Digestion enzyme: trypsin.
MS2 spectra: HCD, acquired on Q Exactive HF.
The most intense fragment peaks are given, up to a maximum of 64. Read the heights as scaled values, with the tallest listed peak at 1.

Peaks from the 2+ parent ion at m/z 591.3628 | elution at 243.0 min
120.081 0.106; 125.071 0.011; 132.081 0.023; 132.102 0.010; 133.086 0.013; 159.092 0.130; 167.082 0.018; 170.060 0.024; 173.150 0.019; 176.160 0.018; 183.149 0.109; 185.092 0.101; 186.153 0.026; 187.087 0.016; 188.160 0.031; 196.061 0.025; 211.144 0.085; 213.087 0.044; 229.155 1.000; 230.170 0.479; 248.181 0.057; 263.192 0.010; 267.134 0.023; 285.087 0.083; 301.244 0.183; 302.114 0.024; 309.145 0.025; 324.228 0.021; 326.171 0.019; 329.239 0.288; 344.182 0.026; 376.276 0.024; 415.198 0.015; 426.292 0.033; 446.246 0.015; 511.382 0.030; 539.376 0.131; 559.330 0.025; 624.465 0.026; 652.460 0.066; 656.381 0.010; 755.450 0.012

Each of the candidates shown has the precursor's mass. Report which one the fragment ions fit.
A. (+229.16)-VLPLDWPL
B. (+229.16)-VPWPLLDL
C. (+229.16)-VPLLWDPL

Option: C; peptide: (+229.16)-VPLLWDPL. In terms of matched b and y ions, the counts are 5 for A, 3 for B and 7 for C.

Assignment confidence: firm
Fragment matches: y2 229.155, whole tag 230.170, b1 329.239, a1 301.244, b3 539.376, Imm-W 159.092, int DP-CO 185.092, y2-H2O 211.144, b4 652.460, int DP 213.087, b2 426.292, a3 511.382, a4 624.465, y3 344.182, int WD 302.114, int PLL 324.228, y3-H2O 326.171, int LWD 415.198, y1 132.102